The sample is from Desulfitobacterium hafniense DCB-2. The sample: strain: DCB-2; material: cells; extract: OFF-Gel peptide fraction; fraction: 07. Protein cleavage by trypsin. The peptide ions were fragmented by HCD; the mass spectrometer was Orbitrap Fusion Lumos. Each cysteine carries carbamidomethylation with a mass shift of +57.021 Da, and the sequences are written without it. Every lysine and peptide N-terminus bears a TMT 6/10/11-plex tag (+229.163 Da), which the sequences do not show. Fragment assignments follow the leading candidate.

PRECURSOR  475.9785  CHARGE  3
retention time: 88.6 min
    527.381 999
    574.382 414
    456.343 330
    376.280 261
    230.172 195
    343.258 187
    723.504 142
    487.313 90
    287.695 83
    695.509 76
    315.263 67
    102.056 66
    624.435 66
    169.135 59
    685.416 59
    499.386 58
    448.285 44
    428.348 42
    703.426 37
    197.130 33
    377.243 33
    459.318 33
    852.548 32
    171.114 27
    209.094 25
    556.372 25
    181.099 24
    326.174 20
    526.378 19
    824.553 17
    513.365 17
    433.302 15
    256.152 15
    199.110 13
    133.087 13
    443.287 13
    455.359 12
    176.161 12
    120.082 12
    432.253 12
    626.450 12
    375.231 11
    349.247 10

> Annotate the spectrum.
y1 +K	376.280
y3 +PT	574.382
y3^2	287.695
y4 +E	703.426
b1 +L	343.258
b2 +L	456.343
b3 +A	527.381
b4 +P	624.435
b5 +V	723.504
b6 +E	852.548
y2-18	459.318
y3-18	556.372
y4-18	685.416
a1	315.263
a2	428.348
a3	499.386
a5	695.509
a6	824.553
internal PV-28	169.135
internal PT-28	171.114
internal PT-18	181.099
internal PV	197.130
internal PT	199.110
internal PVE	326.174
immonium E	102.056
tag ion	230.172

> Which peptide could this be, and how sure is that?
LLAPVEPTK [high]